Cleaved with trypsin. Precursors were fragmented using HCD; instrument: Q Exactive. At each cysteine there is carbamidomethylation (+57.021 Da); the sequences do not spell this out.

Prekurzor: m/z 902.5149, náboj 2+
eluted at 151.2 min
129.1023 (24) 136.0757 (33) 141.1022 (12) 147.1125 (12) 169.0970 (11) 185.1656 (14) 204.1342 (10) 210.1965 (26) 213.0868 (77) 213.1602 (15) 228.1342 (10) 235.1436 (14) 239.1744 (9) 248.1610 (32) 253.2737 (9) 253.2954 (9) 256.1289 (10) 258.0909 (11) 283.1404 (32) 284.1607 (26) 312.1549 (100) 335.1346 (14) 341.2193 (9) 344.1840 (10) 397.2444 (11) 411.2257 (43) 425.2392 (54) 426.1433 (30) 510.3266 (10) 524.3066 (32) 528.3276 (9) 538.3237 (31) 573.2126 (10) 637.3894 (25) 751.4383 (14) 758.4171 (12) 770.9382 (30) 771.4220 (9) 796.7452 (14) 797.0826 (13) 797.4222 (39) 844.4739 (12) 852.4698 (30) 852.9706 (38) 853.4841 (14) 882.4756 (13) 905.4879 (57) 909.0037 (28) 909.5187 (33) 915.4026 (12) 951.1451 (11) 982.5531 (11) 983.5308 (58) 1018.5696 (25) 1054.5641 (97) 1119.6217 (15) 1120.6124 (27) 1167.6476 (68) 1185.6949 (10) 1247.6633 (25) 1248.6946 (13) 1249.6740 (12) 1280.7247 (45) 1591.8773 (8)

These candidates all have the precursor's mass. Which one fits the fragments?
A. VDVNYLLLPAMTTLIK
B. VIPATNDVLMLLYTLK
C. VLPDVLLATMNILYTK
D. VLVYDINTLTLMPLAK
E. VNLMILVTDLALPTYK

Final answer: C, VLPDVLLATMNILYTK. For the b and y ions, the match counts are 2 for A, 9 for B, 15 for C, 4 for D and 4 for E.

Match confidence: 0.99
Peaks accounted for:
  312.1549 PDV internal
  1054.5641 y9
  1167.6476 b11
  983.5308 y8
  425.2392 b4
  1280.7247 b12
  411.2257 y3
  852.9706 y15++
  136.0757 immonium Y
  524.3066 b5
  248.1610 y2
  538.3237 PDVLL internal
  637.3894 b6
  129.1023 y1-H2O
  213.1602 b2
  185.1656 a2
  751.4383 y6
  882.4756 y7
  147.1125 y1
  844.4739 y15-NH3++
  397.2444 a4
  341.2193 NIL internal
  1591.8773 y14